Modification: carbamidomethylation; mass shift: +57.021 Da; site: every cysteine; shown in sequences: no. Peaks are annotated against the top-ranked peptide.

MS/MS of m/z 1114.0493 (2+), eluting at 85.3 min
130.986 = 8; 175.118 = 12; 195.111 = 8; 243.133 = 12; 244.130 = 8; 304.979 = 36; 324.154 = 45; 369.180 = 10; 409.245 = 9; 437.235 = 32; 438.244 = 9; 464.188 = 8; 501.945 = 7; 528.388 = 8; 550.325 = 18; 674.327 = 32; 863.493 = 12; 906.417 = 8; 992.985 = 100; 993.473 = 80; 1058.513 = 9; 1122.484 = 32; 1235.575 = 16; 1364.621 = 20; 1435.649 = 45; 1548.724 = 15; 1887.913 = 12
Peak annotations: {"175.118": "y1", "195.111": "internal-PP", "243.133": "b2", "324.154": "internal-PPE", "409.245": "a4", "437.235": "b4", "464.188": "y3", "550.325": "internal-PPELL", "674.327": "y5", "863.493": "b8", "906.417": "y7", "992.985": "y17^2", "1122.484": "y9", "1235.575": "y10", "1364.621": "y11", "1435.649": "y12", "1548.724": "y13", "1887.913": "y16"}
Putative peptide: ELPPELLAEIESTMPLCER (near certain)
Chemical formula: C96H159N23O33S2; Precursor error: -3.2 ppm; Backbone bonds with an ion: 12 of 18; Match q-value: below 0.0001; Organism: Mus musculus; Order taken from the database: E1-L2, E5-L6, E11-S12, T13-M14, P15-L16, C17-E18

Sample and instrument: The sample is from Mus musculus. The sample: material: male germ cells; time: round spermatids; fraction: fraction 1. The protein sample was treated with trypsin for digestion. Fragmentation by HCD; spectra measured on Q Exactive HF.